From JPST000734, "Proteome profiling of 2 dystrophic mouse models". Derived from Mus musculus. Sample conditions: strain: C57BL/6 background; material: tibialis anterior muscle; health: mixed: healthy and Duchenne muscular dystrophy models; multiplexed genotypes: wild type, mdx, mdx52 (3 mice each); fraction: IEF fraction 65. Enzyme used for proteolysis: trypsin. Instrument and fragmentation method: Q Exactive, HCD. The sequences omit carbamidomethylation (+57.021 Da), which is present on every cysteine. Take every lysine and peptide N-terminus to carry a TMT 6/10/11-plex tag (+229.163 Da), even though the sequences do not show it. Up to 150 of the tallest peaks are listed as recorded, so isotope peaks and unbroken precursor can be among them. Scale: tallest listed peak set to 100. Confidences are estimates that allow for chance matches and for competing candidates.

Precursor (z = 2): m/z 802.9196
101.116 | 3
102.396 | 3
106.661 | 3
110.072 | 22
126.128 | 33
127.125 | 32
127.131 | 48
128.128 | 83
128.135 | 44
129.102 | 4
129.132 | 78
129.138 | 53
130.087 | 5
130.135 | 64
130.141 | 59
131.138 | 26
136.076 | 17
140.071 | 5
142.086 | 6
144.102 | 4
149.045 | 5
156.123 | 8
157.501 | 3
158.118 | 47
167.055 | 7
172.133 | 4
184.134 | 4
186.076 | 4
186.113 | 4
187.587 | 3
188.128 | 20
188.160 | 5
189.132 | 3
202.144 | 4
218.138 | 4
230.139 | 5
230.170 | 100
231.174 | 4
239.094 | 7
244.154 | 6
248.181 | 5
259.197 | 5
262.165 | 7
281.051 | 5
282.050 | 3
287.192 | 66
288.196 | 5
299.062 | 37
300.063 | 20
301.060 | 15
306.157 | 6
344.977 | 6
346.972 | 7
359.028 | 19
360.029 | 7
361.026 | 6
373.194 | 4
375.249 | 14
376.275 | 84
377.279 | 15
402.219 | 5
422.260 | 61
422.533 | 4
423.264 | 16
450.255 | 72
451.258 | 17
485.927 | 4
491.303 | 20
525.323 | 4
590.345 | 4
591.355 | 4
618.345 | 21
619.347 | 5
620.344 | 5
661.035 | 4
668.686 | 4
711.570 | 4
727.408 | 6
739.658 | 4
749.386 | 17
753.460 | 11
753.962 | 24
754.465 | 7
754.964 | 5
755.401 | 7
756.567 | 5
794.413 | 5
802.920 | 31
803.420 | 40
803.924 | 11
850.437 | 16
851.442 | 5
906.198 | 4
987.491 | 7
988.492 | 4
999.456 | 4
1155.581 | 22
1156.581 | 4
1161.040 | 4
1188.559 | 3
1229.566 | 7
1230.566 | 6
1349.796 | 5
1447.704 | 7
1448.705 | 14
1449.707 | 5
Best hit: GYPAHTEEDK (prob. 99%)
Calculated mass: 1603.8248 Da
Share of listed intensity explained: 73%
Residues whose order the peaks leave open: P3-A4
What each peak is:
m/z 230.170: intact tag
m/z 376.275: y1
m/z 128.128: tag reporter
m/z 129.132: tag reporter
m/z 450.255: b2
m/z 287.192: b1
m/z 130.135: tag reporter
m/z 422.260: a2
m/z 130.141: tag reporter
m/z 129.138: tag reporter
m/z 127.131: tag reporter
m/z 128.135: tag reporter
m/z 803.420: p 2+ M+1
m/z 126.128: tag reporter
m/z 127.125: tag reporter
m/z 802.920: p 2+
m/z 131.138: tag reporter
m/z 110.072: Imm-H
m/z 1155.581: y8
m/z 618.345: b4
m/z 491.303: y2
m/z 136.076: Imm-Y
m/z 451.258: b2 M+1
m/z 749.386: y4
m/z 850.437: y5
m/z 423.264: a2 M+1
m/z 377.279: y1 M+1
m/z 803.924: p 2+ M+2
m/z 987.491: y6
m/z 1229.566: b9
m/z 755.401: b5
m/z 306.157: int PAH
m/z 727.408: a5
m/z 1230.566: b9 M+1
m/z 851.442: y5 M+1
m/z 259.197: a1
m/z 620.344: y3
m/z 619.347: b4 M+1
m/z 288.196: b1 M+1
m/z 794.413: p-NH3 2+
m/z 1156.581: y8 M+1
m/z 988.492: y6 M+1
m/z 231.174: intact tag M+1
m/z 590.345: a4